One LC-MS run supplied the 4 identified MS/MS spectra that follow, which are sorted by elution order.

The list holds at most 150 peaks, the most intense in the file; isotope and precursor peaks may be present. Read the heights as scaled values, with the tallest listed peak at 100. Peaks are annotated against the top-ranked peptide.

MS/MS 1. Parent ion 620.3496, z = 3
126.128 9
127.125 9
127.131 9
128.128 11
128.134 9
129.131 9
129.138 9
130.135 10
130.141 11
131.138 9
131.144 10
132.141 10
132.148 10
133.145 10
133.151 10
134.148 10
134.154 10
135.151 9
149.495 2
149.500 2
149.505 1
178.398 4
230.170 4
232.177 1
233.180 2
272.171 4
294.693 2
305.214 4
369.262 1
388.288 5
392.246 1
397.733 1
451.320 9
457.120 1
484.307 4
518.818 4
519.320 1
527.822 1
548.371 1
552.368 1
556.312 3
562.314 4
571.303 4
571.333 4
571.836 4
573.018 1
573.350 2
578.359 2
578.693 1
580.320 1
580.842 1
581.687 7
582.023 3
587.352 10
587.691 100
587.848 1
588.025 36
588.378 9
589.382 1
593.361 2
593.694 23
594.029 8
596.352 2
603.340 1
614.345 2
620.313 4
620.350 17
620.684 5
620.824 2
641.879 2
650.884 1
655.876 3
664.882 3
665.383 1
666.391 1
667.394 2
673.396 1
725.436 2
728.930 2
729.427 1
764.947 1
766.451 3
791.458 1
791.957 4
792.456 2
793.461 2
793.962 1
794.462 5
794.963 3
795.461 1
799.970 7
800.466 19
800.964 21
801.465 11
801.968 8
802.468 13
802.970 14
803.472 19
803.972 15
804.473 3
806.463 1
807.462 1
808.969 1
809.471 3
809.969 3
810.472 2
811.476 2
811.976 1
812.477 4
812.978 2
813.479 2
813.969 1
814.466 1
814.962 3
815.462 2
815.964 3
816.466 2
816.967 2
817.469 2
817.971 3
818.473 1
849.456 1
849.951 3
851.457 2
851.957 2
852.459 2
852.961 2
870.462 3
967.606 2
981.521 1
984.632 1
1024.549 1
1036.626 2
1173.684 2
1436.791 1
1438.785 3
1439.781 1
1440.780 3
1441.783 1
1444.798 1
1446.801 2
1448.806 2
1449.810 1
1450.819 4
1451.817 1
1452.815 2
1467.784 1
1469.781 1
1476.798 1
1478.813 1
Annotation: 451.32 is y1 +K[TMTpro] | 588.38 is y2 +H | 294.69 is y2^2 | 725.44 is y3 +H | 369.26 is b1^2 +[TMTpro]-K[TMTpro] | 967.61 is b3 +TE | 484.31 is b3^2 | 794.46 is y4-98 | 397.73 is y4-98^2 | 1024.55 is y6-98 | 1036.63 is b4-98 | 518.82 is b4-98^2 | 1173.68 is b5-98 | 587.35 is b5-98^2 | 655.88 is b6-98^2 | 587.69 is precursor-98^3 | 614.35 is precursor-18^3 | 620.35 is precursor^3 | 305.21 is cleaved tag | 126.13 is tag reporter | 127.13 is tag reporter | 127.13 is tag reporter | 128.13 is tag reporter | 128.13 is tag reporter | 129.13 is tag reporter | 129.14 is tag reporter | 130.14 is tag reporter | 130.14 is tag reporter | 131.14 is tag reporter | 131.14 is tag reporter | 132.14 is tag reporter | 132.15 is tag reporter | 133.15 is tag reporter | 133.15 is tag reporter | 134.15 is tag reporter | 134.15 is tag reporter | 135.15 is tag reporter | 519.32 is b4-98^2 iso1 | 587.85 is b5-98^2 iso1 | 588.03 is precursor-98^3 iso1 | 589.38 is y2 iso1 | 620.68 is precursor^3 iso1 | 795.46 is y4-98 iso1
Candidate sequences:
1. [TMTpro]-K[TMTpro]TES[Phospho]HHK[TMTpro] (99%)
Formula: C60[13C]21H135N16[15N]6O24P | Mass error: -0.8 ppm | Backbone bonds with an ion: 5 of 6

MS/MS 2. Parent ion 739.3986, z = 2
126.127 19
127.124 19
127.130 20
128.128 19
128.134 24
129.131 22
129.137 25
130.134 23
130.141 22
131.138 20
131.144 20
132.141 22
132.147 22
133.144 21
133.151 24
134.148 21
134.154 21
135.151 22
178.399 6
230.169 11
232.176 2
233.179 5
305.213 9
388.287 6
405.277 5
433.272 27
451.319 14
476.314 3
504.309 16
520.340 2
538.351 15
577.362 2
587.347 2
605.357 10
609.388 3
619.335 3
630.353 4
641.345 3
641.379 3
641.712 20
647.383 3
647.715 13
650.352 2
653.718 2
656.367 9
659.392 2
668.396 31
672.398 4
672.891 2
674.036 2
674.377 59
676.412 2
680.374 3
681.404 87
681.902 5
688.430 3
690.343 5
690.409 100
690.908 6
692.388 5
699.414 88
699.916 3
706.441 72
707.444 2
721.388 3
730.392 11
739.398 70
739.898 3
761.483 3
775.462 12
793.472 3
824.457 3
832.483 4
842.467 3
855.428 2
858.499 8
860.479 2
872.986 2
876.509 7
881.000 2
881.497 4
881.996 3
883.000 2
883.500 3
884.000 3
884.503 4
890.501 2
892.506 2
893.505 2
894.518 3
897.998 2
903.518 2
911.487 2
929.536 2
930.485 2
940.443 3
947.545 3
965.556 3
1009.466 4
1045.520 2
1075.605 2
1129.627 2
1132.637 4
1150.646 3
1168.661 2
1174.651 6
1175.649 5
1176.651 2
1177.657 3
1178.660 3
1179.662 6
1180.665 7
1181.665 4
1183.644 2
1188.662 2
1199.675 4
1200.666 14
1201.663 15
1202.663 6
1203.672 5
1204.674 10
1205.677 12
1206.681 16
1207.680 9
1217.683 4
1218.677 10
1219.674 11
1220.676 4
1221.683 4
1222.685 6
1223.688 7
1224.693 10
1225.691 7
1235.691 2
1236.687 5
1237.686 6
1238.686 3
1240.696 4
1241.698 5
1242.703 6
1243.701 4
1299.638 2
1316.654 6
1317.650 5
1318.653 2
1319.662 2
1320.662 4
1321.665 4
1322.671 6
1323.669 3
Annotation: 451.32 is y1 +K[TMTpro] | 538.35 is y2 +S | 609.39 is y3 +A | 706.44 is y4 +P | 1045.52 is y7 +ATS[Phospho] | 433.27 is b1 +[TMTpro]-Q | 504.31 is b2 +A | 605.36 is b3 +T | 940.44 is b6 +S[Phospho]PA | 520.34 is y2-18 | 688.43 is y4-18 | 775.46 is y5-98 | 855.43 is y5-18 | 876.51 is y6-98 | 947.55 is y7-98 | 587.35 is b3-18 | 674.38 is b4-98 | 842.47 is b6-98 | 1009.47 is b7-18 | 405.28 is a1 | 476.31 is a2 | 577.36 is a3 | 690.41 is precursor-98^2 | 730.39 is precursor-18^2 | 739.40 is precursor^2 | 305.21 is cleaved tag | 126.13 is tag reporter | 127.12 is tag reporter | 127.13 is tag reporter | 128.13 is tag reporter | 128.13 is tag reporter | 129.13 is tag reporter | 129.14 is tag reporter | 130.13 is tag reporter | 130.14 is tag reporter | 131.14 is tag reporter | 131.14 is tag reporter | 132.14 is tag reporter | 132.15 is tag reporter | 133.14 is tag reporter | 133.15 is tag reporter | 134.15 is tag reporter | 134.15 is tag reporter | 135.15 is tag reporter | 690.91 is precursor-98^2 iso1 | 707.44 is y4 iso1 | 739.90 is precursor^2 iso1
Candidate sequences:
1. [TMTpro]-QATS[Phospho]PASK[TMTpro] (99%)
Formula: C48[13C]14H107N12[15N]4O22P | Mass error: -0.5 ppm | Backbone bonds with an ion: 7 of 7

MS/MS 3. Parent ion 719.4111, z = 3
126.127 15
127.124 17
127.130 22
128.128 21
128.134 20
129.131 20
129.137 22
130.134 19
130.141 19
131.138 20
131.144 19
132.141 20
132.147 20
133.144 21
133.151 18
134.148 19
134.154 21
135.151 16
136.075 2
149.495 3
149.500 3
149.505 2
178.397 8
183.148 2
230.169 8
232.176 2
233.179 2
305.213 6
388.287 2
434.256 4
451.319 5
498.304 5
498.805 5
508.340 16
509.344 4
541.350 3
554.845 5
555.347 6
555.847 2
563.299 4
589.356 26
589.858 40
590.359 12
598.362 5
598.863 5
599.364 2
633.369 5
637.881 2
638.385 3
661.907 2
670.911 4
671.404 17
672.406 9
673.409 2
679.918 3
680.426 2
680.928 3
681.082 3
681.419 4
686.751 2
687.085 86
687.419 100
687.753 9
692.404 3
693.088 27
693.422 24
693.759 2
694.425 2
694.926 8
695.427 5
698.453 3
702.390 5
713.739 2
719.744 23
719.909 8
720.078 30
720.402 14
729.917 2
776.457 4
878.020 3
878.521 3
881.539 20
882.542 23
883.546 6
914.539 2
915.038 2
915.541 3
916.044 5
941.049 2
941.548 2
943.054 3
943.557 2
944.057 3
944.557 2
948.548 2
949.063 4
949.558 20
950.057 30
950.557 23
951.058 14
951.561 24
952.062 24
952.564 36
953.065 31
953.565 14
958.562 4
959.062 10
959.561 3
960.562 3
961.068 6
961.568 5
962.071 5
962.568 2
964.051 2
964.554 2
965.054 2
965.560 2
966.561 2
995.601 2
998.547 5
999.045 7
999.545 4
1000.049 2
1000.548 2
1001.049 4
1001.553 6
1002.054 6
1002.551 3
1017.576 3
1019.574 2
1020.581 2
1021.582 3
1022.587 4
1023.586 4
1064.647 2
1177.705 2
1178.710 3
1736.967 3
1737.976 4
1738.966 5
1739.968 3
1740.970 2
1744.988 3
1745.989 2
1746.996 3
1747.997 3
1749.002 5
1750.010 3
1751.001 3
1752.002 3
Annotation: 451.32 is y1 +K[TMTpro] | 508.34 is y2 +G | 671.40 is y3 +Y | 881.54 is y5 +PI | 434.26 is b1 +[TMTpro]-E | 563.30 is b2 +E | 995.60 is b3 +K[TMTpro] | 498.30 is b3^2 | 554.85 is b4^2 +I | 1177.71 is b5-98 | 589.36 is b5-98^2 | 637.88 is b6-98^2 | 686.75 is precursor-98^3 | 713.74 is precursor-17^3 | 136.08 is immonium Y | 305.21 is cleaved tag | 126.13 is tag reporter | 127.12 is tag reporter | 127.13 is tag reporter | 128.13 is tag reporter | 128.13 is tag reporter | 129.13 is tag reporter | 129.14 is tag reporter | 130.13 is tag reporter | 130.14 is tag reporter | 131.14 is tag reporter | 131.14 is tag reporter | 132.14 is tag reporter | 132.15 is tag reporter | 133.14 is tag reporter | 133.15 is tag reporter | 134.15 is tag reporter | 134.15 is tag reporter | 135.15 is tag reporter | 498.81 is b3^2 iso1 | 509.34 is y2 iso1 | 555.35 is b4^2 iso1 | 555.85 is b4^2 iso2 | 638.39 is b6-98^2 iso1 | 672.41 is y3 iso1 | 673.41 is y3 iso2 | 882.54 is y5 iso1 | 883.55 is y5 iso2 | 1178.71 is b5-98 iso1
Candidate sequences:
1. [TMTpro]-EEK[TMTpro]IS[Phospho]PIYGK[TMTpro] (99%)
Formula: C77[13C]21H162N15[15N]6O29P | Mass error: +0.1 ppm | Backbone bonds with an ion: 8 of 9

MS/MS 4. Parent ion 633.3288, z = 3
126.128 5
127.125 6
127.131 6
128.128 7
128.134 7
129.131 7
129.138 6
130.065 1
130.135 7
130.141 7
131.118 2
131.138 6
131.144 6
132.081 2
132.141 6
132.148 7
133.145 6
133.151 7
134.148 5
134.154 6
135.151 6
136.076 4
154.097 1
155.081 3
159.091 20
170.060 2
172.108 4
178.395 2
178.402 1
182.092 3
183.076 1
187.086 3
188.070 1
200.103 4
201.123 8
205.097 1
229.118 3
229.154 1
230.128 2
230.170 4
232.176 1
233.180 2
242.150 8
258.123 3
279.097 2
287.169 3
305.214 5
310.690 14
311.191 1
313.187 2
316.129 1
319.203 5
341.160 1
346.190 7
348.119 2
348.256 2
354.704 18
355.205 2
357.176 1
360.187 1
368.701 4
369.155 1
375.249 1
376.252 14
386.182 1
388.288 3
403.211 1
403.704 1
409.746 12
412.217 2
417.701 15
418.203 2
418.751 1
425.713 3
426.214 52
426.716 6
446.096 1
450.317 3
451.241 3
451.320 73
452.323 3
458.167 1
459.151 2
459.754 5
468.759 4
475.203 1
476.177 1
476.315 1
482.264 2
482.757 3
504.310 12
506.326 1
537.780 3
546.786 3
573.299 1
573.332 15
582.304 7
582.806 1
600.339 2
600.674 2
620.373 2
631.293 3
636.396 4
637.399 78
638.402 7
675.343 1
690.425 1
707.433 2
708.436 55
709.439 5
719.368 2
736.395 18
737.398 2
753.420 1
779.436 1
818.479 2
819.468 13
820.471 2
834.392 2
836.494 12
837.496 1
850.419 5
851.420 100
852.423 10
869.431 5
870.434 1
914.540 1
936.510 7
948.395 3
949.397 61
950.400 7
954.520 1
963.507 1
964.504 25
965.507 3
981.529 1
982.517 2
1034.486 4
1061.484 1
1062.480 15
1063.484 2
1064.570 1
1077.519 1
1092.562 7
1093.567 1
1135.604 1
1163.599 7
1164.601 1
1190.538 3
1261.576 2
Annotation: 451.32 is y1 +K[TMTpro] | 637.40 is y2 +W | 319.20 is y2^2 | 708.44 is y3 +A | 836.49 is y4 +Q | 418.75 is y4^2 | 376.25 is b1 +[TMTpro]-A | 504.31 is b2 +Q | 949.40 is b5 +S[Phospho]YD | 1062.48 is b6 +I | 1190.54 is b7 +Q | 1261.58 is b8 +A | 620.37 is y2-17 | 310.69 is y2-17^2 | 690.43 is y3-18 | 818.48 is y4-18 | 819.47 is y4-17 | 573.33 is b3-98 | 736.40 is b4-98 | 851.42 is b5-98 | 964.50 is b6-98 | 1092.56 is b7-98 | 1163.60 is b8-98 | 348.26 is a1 | 476.32 is a2 | 1034.49 is a6 | 172.11 is int. QA-28 | 200.10 is int. QA | 201.12 is int. DI-28 | 229.12 is int. DI | 230.13 is int. AW-28 | 242.15 is int. IQ | 258.12 is int. AW | 279.10 is int. YD | 313.19 is int. IQA | 357.18 is int. DIQ | 386.18 is int. QAW | 446.10 is int. S[Phospho]YD | 136.08 is immonium Y | 159.09 is immonium W | 305.21 is cleaved tag | 126.13 is tag reporter | 127.13 is tag reporter | 127.13 is tag reporter | 128.13 is tag reporter | 128.13 is tag reporter | 129.13 is tag reporter | 129.14 is tag reporter | 130.14 is tag reporter | 130.14 is tag reporter | 131.14 is tag reporter | 131.14 is tag reporter | 132.14 is tag reporter | 132.15 is tag reporter | 133.15 is tag reporter | 133.15 is tag reporter | 134.15 is tag reporter | 134.15 is tag reporter | 135.15 is tag reporter | 311.19 is y2-17^2 iso1 | 452.32 is y1 iso1 | 638.40 is y2 iso1 | 709.44 is y3 iso1 | 737.40 is b4-98 iso1 | 820.47 is y4-17 iso1 | 837.50 is y4 iso1 | 852.42 is b5-98 iso1 | 950.40 is b5 iso1 | 965.51 is b6-98 iso1 | 1063.48 is b6 iso1 | 1093.57 is b7-98 iso1 | 1164.60 is b8-98 iso1
Candidate sequences:
1. [TMTpro]-AQS[Phospho]YDIQAWK[TMTpro] (99%)
Formula: C71[13C]14H131N16[15N]4O26P | Mass error: +0.7 ppm | Backbone bonds with an ion: 7 of 9

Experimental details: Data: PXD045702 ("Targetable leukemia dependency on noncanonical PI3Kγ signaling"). The biological source of the sample is Homo sapiens. Urea lysis, reduction/alkylation, LysC/trypsin digestion, TMTpro-18plex labelling, Fe-NTA phosphopeptide enrichment (mini-phos), StageTip desalting; nanoLC on Accucore C18 column, Orbitrap Fusion Lumos with FAIMSpro, high-resolution MS2. The sample: extract: phosphopeptide enrichment (Fe-NTA). Protease for the digest: trypsin. The measurements used Orbitrap Fusion Lumos as the mass spectrometer and HCD for fragmentation.